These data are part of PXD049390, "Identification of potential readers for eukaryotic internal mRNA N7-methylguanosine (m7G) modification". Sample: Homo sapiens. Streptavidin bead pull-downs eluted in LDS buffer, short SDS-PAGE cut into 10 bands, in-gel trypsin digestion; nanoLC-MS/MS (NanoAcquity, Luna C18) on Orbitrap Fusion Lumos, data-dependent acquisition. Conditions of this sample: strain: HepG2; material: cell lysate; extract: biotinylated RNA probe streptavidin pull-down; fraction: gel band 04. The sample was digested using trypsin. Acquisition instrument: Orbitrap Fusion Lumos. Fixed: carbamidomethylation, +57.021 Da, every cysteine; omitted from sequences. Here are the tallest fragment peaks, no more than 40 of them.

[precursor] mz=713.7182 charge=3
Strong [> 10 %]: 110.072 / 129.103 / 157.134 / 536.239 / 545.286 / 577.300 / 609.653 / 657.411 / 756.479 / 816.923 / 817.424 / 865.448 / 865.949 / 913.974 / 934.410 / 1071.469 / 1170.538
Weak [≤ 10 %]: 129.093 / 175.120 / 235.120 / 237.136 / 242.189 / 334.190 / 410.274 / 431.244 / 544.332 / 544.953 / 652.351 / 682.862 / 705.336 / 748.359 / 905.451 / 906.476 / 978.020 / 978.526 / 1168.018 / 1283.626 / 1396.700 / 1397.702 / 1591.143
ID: ALKPPHVILVHGEQNEMAR
Match confidence: secure
Mods: none; Mass error: -4.3 ppm; Matched intensity: 68%; Backbone bonds with an ion: 10 of 18; Protein's organism: Homo sapiens; Order taken from the database: A1-L2, H6-V7, G12-A18
Labelled peaks: 913.974: y16(2+), 609.653: y16(3+), 934.410: y8, 1071.469: y9, 865.949: y15(2+)+i, 817.424: y14(2+)+i, 1170.538: y10, 865.448: y15(2+), 816.923: y14(2+), 157.134: a2, 110.072: imm H, 536.239: y9(2+), 657.411: PPHVIL internal, 1397.702: y12+i, 235.120: PH internal, 1396.700: y12, 978.526: y17(2+)+i, 652.351: y17(3+), 978.020: y17(2+), 1283.626: y11, 237.136: HV internal, 431.244: PPHV internal, 242.189: LK internal, 410.274: b4, 175.120: y1, 334.190: PHV internal